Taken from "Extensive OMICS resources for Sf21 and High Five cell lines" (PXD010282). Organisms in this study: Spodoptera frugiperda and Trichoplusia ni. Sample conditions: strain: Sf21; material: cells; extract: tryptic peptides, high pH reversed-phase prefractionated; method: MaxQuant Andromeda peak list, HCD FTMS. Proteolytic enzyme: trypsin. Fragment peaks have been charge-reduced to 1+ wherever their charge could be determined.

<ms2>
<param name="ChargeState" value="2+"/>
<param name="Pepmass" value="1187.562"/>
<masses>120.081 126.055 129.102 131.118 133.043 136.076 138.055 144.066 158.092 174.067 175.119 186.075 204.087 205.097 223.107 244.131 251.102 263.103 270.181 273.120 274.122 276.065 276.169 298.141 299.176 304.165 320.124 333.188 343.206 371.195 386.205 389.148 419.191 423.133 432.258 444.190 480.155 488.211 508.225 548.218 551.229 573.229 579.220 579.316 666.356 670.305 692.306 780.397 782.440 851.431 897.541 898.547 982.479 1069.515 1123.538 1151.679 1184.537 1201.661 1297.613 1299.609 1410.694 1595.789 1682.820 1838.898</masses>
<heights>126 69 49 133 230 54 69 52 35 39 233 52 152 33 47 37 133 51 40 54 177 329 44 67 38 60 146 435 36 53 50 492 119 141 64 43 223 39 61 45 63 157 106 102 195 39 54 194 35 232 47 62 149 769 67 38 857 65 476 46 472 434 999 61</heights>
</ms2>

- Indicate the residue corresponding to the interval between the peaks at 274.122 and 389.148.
  They sit 115.026 apart, and that matches aspartate (D) (residue mass 115.027).

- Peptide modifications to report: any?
  Yes, it carries carbamidomethylation on C2.

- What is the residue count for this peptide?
  22 residues.

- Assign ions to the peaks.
  175.119 y1, 276.169 y2, 333.188 y3, 432.258 y4, 579.316 y5, 666.356 y6, 780.397 y7, 851.431 y8, 982.479 y9, 1069.515 y10, 1184.537 y11, 1297.613 y12, 1410.694 y13, 1595.789 y15, 1682.820 y16, 1838.898 y18, 274.122 b2, 389.148 b3, 692.306 b6, 158.092 y1-NH3, 205.097 int(FG), 244.131 int(GVS), 263.103 int(DF), 273.120 int(SGQ), 276.065 int(C(cam)D), 304.165 int(FGV), 320.124 int(DFG), 386.205 int(SGQL), 419.191 int(DFGV), 423.133 int(C(cam)DF), 480.155 int(C(cam)DFG), 120.081 immonium F, 133.043 immonium C(cam)

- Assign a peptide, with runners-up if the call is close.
  IC(cam)DFGVSGQLIDSMANSFVGTR
ID confidence: 0.99